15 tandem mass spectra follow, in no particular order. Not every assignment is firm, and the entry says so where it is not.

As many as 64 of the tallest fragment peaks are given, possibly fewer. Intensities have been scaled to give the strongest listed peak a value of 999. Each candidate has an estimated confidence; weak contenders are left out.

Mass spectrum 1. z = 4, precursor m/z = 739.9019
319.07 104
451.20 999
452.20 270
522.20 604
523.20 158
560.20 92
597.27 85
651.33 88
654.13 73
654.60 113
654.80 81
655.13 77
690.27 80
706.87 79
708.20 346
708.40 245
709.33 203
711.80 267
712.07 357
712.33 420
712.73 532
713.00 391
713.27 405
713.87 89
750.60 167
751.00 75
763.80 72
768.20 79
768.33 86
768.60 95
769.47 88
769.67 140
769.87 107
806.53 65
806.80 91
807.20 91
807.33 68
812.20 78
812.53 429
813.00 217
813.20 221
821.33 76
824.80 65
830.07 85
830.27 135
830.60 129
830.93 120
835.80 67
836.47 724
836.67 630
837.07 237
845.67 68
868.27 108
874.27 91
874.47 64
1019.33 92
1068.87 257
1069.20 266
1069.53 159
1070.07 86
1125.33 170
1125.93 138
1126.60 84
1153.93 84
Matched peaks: 451.20 [y1+], 522.20 [y2+], 651.33 [y3+], 708.20 [y4+], 821.33 [y5+], 768.33 [y12++], 319.07 [b3+], 560.20 [b5+], 654.60 [b9++], 712.33 [b10++], 868.27 [b13++], 1019.33 [b16++], 1068.87 [b17++], 1125.33 [b18++], 1153.93 [b19++], 690.27 [y4-H2O+], 452.20 [y1+ M+1], 523.20 [y2+ M+1]
Candidates, best first:
#1 NGFIQSLK(+304.21)DDPSQSTNVLGEAK(+304.21) (confidence 99%)
Modified residues: a TMTpro tag on K8 and a TMTpro tag on K22 | Calculated monoisotopic mass: 2955.5799 Da | Mass error: -0.5 ppm | Intensity explained: 34% | Backbone bonds with an ion: 11 of 21 | Protein's organism: Staphylococcus aureus | Order not shown by the fragments: N1-F3, I4-Q5, S6-D9, P11-Q13, S14-N16

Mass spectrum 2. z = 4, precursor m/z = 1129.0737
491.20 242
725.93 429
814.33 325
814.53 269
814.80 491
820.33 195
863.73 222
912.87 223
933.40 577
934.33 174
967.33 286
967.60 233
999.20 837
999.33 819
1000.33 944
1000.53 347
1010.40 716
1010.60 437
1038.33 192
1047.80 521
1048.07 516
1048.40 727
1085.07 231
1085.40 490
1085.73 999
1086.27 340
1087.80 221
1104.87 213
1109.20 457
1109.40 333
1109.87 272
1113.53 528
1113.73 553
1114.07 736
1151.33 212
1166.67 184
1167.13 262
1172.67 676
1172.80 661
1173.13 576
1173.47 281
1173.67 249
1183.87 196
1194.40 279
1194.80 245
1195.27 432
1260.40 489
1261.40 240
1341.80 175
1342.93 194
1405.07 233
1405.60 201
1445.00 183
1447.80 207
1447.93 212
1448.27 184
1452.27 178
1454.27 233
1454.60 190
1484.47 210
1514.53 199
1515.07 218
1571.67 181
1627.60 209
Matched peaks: 999.33 [y8+], 1260.40 [y10+], 1194.40 [y24+++], 1341.80 [y28+++], 491.20 [b2+], 933.40 [b6+], 1087.80 [b11++], 863.73 [b15+++], 1514.53 [b18++], 1047.80 [b19+++], 1627.60 [b20++], 1085.40 [b20+++], 934.33 [b6+ M+1], 1261.40 [y10+ M+1]
Candidates, best first:
#1 (+304.21)-ADAQQN(+0.98)K(+304.21)FNK(+304.21)DQQSAFYEILNM(+15.99)PNLNEEQR (confidence 20%)
#2 (+304.21)-ADAQQ(+0.98)NK(+304.21)FNK(+304.21)DQQSAFYEILNM(+15.99)PNLNEEQR (confidence 5%)

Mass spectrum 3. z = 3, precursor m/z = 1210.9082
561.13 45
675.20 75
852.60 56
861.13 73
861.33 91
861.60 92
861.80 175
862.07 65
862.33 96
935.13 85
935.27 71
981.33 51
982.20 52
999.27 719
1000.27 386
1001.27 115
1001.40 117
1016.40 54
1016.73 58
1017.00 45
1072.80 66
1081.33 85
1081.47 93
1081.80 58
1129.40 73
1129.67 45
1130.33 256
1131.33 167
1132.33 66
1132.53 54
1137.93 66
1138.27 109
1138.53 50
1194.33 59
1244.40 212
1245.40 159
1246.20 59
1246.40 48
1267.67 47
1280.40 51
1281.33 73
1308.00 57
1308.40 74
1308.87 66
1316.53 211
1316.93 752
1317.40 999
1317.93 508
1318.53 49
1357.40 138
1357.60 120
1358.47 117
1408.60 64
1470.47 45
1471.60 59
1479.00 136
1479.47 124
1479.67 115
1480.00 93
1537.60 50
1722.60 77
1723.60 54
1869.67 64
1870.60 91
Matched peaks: 561.13 [y4+], 675.20 [y5+], 999.27 [y8+], 1130.33 [y9+], 1244.40 [y10+], 1357.40 [y11+], 1470.47 [y12+], 1280.40 [b7+], 1408.60 [b8+], 861.80 [b11++], 935.13 [b12++], 1016.40 [b13++], 1081.47 [b14++], 1316.93 [b18++], 1479.00 [b21++], 981.33 [y8-H2O+], 1000.27 [y8+ M+1], 1131.33 [y9+ M+1], 1245.40 [y10+ M+1]
Candidates, best first:
#1 (+304.21)-DNNFNK(+114.03)EQQNAFYEILNMPNLNEEQR (confidence 40%)

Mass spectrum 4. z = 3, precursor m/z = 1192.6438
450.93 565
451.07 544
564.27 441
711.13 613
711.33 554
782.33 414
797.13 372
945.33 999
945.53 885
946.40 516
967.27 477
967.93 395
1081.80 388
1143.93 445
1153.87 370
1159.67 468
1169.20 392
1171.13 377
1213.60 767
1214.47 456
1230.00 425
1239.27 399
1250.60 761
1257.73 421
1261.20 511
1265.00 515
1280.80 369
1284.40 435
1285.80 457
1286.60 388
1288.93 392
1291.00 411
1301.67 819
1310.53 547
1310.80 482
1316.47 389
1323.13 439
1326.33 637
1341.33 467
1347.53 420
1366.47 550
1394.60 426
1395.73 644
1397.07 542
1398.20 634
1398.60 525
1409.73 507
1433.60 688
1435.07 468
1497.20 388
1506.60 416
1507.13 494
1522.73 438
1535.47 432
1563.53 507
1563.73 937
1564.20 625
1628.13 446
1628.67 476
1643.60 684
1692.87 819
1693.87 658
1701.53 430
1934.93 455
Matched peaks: -
Candidates, best first: unassigned

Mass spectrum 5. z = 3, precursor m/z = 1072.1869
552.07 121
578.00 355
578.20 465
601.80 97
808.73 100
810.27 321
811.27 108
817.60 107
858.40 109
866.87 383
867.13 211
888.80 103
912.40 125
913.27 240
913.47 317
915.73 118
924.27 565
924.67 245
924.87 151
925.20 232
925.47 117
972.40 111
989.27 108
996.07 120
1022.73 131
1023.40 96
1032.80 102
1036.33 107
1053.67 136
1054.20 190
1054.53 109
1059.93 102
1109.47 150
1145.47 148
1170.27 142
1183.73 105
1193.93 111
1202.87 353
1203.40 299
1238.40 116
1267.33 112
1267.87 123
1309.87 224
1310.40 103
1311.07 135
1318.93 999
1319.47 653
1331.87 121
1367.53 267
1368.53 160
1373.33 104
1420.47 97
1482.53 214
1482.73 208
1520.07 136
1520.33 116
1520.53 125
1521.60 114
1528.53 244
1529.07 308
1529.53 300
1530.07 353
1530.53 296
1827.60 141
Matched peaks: 552.07 [y2+], 810.27 [y4+], 1109.47 [y7+], 1238.40 [y8+], 1367.53 [y9+], 1482.53 [y10+], 1318.93 [y21++], 1420.47 [y23++], 578.20 [b3+], 601.80 [b9++], 866.87 [b14++], 924.27 [b15++], 989.27 [b16++], 1053.67 [b17++], 1145.47 [b19++], 1202.87 [b20++], 1267.87 [b21++], 1331.87 [b22++], 1193.93 [b20-H2O++], 811.27 [y4+ M+1], 1368.53 [y9+ M+1]
Candidates, best first:
#1 (+304.21)-ASN(+0.98)GNARPETVTNDDEEALDEETK(+304.21) (confidence 70%)
#2 (+304.21)-ASNGNARPETVTN(+0.98)DDEEALDEETK(+304.21) (confidence 10%)

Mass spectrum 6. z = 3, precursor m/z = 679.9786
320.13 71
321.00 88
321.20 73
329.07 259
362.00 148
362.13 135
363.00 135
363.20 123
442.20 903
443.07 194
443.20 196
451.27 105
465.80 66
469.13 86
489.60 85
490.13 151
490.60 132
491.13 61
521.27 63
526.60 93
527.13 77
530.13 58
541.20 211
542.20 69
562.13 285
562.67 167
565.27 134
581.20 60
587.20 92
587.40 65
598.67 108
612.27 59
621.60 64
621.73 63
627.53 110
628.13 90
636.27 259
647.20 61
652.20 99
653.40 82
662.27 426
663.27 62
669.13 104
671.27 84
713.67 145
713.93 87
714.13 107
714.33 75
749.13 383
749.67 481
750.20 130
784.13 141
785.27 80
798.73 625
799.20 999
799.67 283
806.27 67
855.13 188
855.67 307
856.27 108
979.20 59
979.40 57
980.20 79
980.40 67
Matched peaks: 329.07 [y3+], 442.20 [y4+], 541.20 [y5+], 612.27 [y6+], 669.13 [y7+], 784.13 [y8+], 806.27 [b5+], 562.13 [b8++], 713.67 [b11++], 749.67 [b12++], 799.20 [b13++], 855.67 [b14++], 652.20 [y13++ or y7-NH3+], 443.07 [y4+ M+1], 542.20 [y5+ M+1], 785.27 [y8+ M+1]
Candidates, best first:
#1 (+304.21)-DAEDAMDAMDGAVLD(-18.01)GR (confidence 40%)

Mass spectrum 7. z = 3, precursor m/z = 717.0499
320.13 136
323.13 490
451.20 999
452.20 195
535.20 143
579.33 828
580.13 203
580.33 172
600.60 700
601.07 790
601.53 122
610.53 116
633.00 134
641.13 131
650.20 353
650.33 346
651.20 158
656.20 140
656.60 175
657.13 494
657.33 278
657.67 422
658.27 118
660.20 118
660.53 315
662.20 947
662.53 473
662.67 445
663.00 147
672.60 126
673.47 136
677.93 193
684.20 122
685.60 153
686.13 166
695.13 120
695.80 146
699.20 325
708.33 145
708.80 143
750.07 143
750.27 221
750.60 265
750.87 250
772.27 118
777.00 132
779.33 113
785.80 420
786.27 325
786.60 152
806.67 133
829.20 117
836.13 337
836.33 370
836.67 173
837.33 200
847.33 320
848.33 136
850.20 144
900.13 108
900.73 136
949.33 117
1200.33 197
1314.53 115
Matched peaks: 451.20 [y1+], 579.33 [y2+], 650.20 [y3+], 779.33 [y4+], 836.33 [y5+], 949.33 [y6+], 535.20 [b2+], 847.33 [b5+], 1200.33 [b9+], 601.07 [b9++], 657.13 [b10++], 685.60 [b11++], 785.80 [b13++], 829.20 [b5-H2O+], 777.00 [b13-H2O++], 750.27 [b12++ or y12-H2O++], 452.20 [y1+ M+1], 848.33 [b5+ M+1]
Candidates, best first:
#1 (+304.21)-DDPSQS(-18.01)ANVLGEAQK(+304.21) (confidence 50%)
#2 (+304.21)-DDPS(-18.01)QSANVLGEAQK(+304.21) (confidence 30%)

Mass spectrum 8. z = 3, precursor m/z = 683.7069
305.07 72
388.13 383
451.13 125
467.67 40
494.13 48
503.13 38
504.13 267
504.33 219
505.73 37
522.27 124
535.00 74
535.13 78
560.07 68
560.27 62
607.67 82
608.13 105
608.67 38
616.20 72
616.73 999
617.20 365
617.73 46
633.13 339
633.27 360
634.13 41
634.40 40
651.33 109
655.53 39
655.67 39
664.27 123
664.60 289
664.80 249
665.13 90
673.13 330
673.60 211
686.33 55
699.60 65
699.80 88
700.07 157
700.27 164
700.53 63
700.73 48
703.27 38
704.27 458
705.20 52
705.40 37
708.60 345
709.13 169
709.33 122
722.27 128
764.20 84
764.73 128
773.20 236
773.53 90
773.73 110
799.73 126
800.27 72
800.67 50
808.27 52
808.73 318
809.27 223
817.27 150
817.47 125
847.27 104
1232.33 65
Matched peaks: -
Candidates, best first: not identified

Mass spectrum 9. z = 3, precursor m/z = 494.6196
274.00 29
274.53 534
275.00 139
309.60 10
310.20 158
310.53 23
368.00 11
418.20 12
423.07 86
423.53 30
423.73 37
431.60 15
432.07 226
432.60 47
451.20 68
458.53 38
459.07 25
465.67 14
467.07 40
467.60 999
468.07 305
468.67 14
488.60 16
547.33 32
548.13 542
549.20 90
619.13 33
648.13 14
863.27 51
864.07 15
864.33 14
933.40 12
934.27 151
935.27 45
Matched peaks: 451.20 [y1+], 548.13 [y2+], 274.53 [y2++], 619.13 [y3+], 310.20 [y3++], 863.27 [b5+], 432.07 [b5++], 934.27 [b6+], 467.60 [b6++], 423.07 [b5-H2O++], 458.53 [b6-H2O++], 549.20 [y2+ M+1], 864.07 [b5+ M+1], 935.27 [b6+ M+1]
Candidates, best first:
#1 (+304.21)-LN(+0.98)DSQAPK(+304.21) (confidence 85%)
#2 (+304.21)-LNDSQ(+0.98)APK(+304.21) (confidence 10%)
Modified residues: a TMTpro tag on the N-terminus, deamidation on N2 and a TMTpro tag on K8 | Calculated monoisotopic mass: 1480.8383 Da | Mass error: -0.9 ppm | Intensity explained: 78% | Backbone bonds with an ion: 3 of 7 | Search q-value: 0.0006 | Protein's organism: Staphylococcus aureus | Order not shown by the fragments: L1-Q5

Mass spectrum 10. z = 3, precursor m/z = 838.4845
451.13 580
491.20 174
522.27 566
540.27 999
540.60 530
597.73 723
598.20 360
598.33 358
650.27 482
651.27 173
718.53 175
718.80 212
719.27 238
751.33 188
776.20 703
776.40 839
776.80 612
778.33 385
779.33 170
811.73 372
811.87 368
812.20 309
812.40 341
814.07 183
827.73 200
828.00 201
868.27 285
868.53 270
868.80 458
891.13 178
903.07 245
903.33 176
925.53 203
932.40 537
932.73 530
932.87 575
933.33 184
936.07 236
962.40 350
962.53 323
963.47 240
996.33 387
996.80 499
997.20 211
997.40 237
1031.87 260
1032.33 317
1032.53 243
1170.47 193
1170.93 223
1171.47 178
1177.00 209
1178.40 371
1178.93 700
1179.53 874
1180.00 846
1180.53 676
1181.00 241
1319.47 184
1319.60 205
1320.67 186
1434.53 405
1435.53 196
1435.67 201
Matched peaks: 451.13 [y1+], 522.27 [y2+], 650.27 [y3+], 778.33 [y4+], 962.40 [y6+], 1319.60 [y9+], 1434.53 [y10+], 540.27 [b4++], 597.73 [b5++], 719.27 [b7++], 776.40 [b8++], 811.73 [b9++], 868.80 [b10++], 932.87 [b11++], 996.80 [b12++], 1032.33 [b13++], 651.27 [y3+ M+1], 779.33 [y4+ M+1], 1320.67 [y9+ M+1], 1435.53 [y10+ M+1]
Candidates, best first:
#1 (+304.21)-N(+0.98)K(+304.21)LNDLEDALQQAK(+304.21) (confidence 60%)
#2 (+304.21)-NK(+304.21)LN(+0.98)DLEDALQQAK(+304.21) (confidence 35%)
Protein's organism: Homo sapiens

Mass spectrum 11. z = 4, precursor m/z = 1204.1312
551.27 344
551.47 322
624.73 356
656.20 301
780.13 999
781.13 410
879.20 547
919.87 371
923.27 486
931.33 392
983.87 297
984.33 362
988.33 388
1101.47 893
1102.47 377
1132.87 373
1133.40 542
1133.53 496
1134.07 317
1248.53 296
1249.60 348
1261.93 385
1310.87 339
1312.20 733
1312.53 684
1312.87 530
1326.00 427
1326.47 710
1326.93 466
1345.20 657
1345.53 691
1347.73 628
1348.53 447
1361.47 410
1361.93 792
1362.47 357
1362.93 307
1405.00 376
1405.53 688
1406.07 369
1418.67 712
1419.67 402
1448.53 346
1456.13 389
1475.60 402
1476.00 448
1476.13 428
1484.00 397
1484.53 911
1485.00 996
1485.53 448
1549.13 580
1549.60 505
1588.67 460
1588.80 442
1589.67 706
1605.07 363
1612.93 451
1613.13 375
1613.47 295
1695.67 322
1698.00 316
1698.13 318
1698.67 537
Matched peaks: 780.13 [y6+], 879.20 [y7+], 1326.47 [y20++], 1361.93 [y21++], 1405.53 [y22++], 1456.13 [y23++], 1484.53 [y24++], 1549.13 [y25++], 1612.93 [y26++], 1698.13 [y28++], 931.33 [b7+], 988.33 [b8+], 1101.47 [b9+], 1248.53 [b10+], 1347.73 [b11+], 1418.67 [b12+], 1475.60 [b13+], 1588.67 [b14+], 983.87 [y14++ or y24-H2O+++], 781.13 [y6+ M+1], 1102.47 [b9+ M+1], 1348.53 [b11+ M+1], 1419.67 [b12+ M+1]
Candidates, best first:
#1 (+304.21)-LAGGNDVGIFVAGIQEGTSAEQEGLQEGDQILK(+304.21)VNTQDFR selected as M+1 (confidence 95%)
Modified residues: a TMTpro tag on the N-terminus and a TMTpro tag on K33 | Calculated monoisotopic mass: 4811.4863 Da | Intensity explained: 41% | Backbone bonds with an ion: 16 of 39 | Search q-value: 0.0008 | Protein's organism: Homo sapiens | Order not shown by the fragments: L1-V7, E21-K33, N35-R40

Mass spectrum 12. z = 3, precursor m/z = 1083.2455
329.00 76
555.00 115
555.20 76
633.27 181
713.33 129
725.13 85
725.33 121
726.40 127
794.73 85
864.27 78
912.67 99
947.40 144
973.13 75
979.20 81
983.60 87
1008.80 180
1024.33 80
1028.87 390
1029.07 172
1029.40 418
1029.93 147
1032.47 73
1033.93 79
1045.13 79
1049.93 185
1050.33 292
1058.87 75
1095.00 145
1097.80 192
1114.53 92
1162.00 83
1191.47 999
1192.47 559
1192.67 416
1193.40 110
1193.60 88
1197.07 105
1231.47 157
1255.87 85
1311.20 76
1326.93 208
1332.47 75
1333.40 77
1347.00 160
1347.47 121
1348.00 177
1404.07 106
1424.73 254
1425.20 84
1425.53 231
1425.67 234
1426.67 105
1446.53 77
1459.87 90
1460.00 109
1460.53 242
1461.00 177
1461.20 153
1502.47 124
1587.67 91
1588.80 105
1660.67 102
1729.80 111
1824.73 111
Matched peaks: 329.00 [y3+], 555.20 [y5+], 725.33 [y7+], 1424.73 [y13+], 713.33 [y13++], 1587.67 [y14+], 794.73 [y14++], 1029.40 [y18++], 947.40 [b5+], 1191.47 [b7+], 1660.67 [b11+], 912.67 [b12++], 1347.00 [b20++], 1404.07 [b21++], 1460.53 [b22++], 1192.47 [b7+ M+1], 1588.80 [y14+ M+1]
Candidates, best first:
#1 (+304.21)-VSDK(+114.03)VMIPQDEYPEINFVGLLIGPR (confidence 40%)

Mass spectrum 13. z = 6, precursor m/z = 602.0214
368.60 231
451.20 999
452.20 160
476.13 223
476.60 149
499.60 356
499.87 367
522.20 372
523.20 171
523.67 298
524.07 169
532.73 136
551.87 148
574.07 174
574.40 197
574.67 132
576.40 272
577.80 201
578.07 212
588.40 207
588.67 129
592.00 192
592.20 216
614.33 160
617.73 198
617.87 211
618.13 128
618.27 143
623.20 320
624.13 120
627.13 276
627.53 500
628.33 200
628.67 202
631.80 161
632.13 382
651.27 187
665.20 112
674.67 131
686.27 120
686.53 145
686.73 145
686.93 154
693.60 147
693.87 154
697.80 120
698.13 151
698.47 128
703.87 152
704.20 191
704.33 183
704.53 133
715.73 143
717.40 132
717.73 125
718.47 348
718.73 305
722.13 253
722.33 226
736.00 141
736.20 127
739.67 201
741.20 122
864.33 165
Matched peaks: 451.20 [y1+], 522.20 [y2+], 651.27 [y3+], 722.33 [y4+], 627.53 [y12+++], 476.13 [b2+], 623.20 [b3+], 864.33 [b5+], 704.33 [y4-H2O+ or y14+++], 452.20 [y1+ M+1], 523.20 [y2+ M+1], 624.13 [b3+ M+1]
Candidates, best first:
#1 (+304.21)-NGFIQSLK(+304.21)DDPSVSK(+304.21)EILAEAK(+304.21) selected as M+1 (confidence 98%)
Modified residues: a TMTpro tag on the N-terminus, a TMTpro tag on K8, a TMTpro tag on K15 and a TMTpro tag on K22 | Calculated monoisotopic mass: 3605.0822 Da | Intensity explained: 27% | Backbone bonds with an ion: 8 of 21 | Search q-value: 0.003 | Protein's organism: Staphylococcus aureus | Order not shown by the fragments: N1-G2, I4-Q5, S6-D10, P11-L18

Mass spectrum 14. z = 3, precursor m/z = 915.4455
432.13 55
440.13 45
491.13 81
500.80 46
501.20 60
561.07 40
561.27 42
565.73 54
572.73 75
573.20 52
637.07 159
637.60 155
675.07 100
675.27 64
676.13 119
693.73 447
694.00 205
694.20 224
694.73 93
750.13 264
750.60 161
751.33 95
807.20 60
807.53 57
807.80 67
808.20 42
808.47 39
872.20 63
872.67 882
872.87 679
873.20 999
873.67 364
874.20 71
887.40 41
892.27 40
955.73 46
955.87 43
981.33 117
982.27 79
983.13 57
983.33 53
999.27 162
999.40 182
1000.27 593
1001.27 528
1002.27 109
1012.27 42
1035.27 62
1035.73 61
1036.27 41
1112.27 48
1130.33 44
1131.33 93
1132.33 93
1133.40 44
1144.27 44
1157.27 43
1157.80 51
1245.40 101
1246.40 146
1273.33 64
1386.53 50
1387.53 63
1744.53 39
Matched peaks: 432.13 [y3+], 561.07 [y4+], 675.07 [y5+], 1000.27 [y8+], 500.80 [y8++], 1131.33 [y9+], 1245.40 [y10+], 955.73 [y15++], 676.13 [b3+], 981.33 [b6+], 491.13 [b6++], 1144.27 [b7+], 1273.33 [b8+], 637.07 [b8++], 1386.53 [b9+], 693.73 [b9++], 750.13 [b10++], 807.20 [b11++], 872.67 [b12++]
Candidates, best first:
#1 (+304.21)-DQQSAFYEILNMPN(+0.98)LNEEQR (confidence 70%)
#2 (+304.21)-DQQSAFYEILNMPNLN(+0.98)EEQR (confidence 15%)
#3 (+304.21)-DQQSAFYEILN(+0.98)MPNLNEEQR (confidence 10%)
Protein's organism: Staphylococcus aureus

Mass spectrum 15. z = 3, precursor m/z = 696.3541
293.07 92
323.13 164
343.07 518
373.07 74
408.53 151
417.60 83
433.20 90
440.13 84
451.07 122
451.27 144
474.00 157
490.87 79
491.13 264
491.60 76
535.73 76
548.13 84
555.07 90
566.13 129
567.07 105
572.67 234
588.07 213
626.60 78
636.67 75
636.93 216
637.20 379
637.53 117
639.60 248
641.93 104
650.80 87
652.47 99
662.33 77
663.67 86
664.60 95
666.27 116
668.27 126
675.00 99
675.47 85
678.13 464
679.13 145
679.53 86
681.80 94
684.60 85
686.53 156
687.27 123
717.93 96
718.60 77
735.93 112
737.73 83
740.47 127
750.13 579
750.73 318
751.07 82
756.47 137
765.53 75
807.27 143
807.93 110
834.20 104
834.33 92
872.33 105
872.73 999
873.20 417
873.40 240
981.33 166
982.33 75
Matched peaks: 343.07 [y3+], 474.00 [y4+], 588.07 [y5+], 548.13 [b2+], 834.20 [b5+], 981.33 [b6+], 572.67 [b7++], 637.20 [b8++], 750.13 [b10++], 807.27 [b11++], 872.73 [b12++], 982.33 [b6+ M+1]
Candidates, best first:
#1 (+304.21)-DQQSAFYEILNMPNL (confidence 90%)
Modified residues: a TMTpro tag on the N-terminus | Calculated monoisotopic mass: 2086.0366 Da | Mass error: +1.9 ppm | Intensity explained: 35% | Backbone bonds with an ion: 8 of 14 | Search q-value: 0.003 | Protein's organism: Staphylococcus aureus | Cleavage: one end was not made by the enzyme | Order not shown by the fragments: D1-Q2, Q3-A5, P13-L15

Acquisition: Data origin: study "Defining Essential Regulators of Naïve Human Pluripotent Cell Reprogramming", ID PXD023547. The sample analysed here came from Homo sapiens. The study identifies regulators of human primed-to-naïve pluripotent stem cell reprogramming using a genome-wide CRISPR screen. The mass spectrometry part uses qPLEX-RIME to compare chromatin-bound interactors of the PRC1.3 subunit PCGF3 in primed cells, primed cells after 48 hours in 5i/L/A reprogramming medium, naïve cells and primed cells lacking PCGF3/5, multiplexed with TMT 16-plex. enzyme=trypsin. The mass spectrometer used was Orbitrap Fusion Lumos, with CID as the fragmentation method. Low-resolution MS/MS; allow 0.5 m/z on fragment masses.